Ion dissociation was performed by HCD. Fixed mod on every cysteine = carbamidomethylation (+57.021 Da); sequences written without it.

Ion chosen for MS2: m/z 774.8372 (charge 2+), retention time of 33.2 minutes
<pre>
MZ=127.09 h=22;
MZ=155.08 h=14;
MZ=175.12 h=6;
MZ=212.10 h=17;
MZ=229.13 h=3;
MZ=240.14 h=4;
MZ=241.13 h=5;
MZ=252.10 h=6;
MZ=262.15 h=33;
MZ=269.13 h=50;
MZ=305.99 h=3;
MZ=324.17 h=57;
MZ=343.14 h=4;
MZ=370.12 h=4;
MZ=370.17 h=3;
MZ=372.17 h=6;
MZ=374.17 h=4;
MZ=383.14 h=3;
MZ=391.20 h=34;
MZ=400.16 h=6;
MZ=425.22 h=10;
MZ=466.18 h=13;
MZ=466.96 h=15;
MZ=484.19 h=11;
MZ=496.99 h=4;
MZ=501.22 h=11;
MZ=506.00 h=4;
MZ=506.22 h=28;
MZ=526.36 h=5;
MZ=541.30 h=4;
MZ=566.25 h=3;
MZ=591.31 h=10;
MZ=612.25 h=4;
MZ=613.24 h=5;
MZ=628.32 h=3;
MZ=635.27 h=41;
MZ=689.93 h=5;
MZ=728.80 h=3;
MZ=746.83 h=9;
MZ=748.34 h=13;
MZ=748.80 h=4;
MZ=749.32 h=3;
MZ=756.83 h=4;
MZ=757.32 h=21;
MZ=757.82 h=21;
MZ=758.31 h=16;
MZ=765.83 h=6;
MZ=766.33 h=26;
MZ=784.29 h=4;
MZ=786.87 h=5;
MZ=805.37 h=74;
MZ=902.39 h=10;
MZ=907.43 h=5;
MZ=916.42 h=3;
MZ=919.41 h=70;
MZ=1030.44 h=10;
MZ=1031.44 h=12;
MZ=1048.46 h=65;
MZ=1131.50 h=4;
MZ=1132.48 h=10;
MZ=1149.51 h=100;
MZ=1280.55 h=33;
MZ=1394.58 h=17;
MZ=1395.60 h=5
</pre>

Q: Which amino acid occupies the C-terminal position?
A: Arginine, i.e. R.

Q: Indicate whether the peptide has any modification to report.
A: None to report.

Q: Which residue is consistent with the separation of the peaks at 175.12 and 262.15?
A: The observed gap, 87.03, agrees with the residue mass of serine (S), 87.03.

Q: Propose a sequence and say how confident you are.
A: GPNMTENGLEDESR
Reliability: high
Other possibilities: none found

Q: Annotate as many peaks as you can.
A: 127.09 -> a2; 155.08 -> b2; 175.12 -> y1; 212.10 -> int. PN; 241.13 -> a3; 252.10 -> b3-NH3; 262.15 -> y2; 269.13 -> b3; 343.14 -> int. PNM; 372.17 -> a4; 374.17 -> y3-NH3; 383.14 -> b4-NH3; 391.20 -> y3; 400.16 -> b4; 484.19 -> b5-NH3; 501.22 -> b5; 506.22 -> y4; 566.25 -> y10-H2O++; 612.25 -> b6-H2O; 635.27 -> y5; 748.34 -> y6; 765.83 -> precursor-H2O++; 766.33 -> precursor-NH3++; 784.29 -> b8-NH3; 805.37 -> y7; 902.39 -> y8-NH3; 919.41 -> y8; 1030.44 -> y9-H2O; 1031.44 -> y9-NH3; 1048.46 -> y9; 1131.50 -> y10-H2O; 1132.48 -> y10-NH3; 1149.51 -> y10; 1280.55 -> y11; 1394.58 -> y12

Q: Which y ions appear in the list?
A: y1, y2, y3, y4, y5, y6, y7, y8, y9, y10, y11 and y12.

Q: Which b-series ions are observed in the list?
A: b2, b3, b4 and b5.

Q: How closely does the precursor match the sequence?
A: m/z calculated: 774.8334. Resulting error: +4.9 ppm.

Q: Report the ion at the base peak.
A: The peak at m/z 1149.51 comes from y10, that is, the last 10 residues (TENGLEDESR), charge 1+.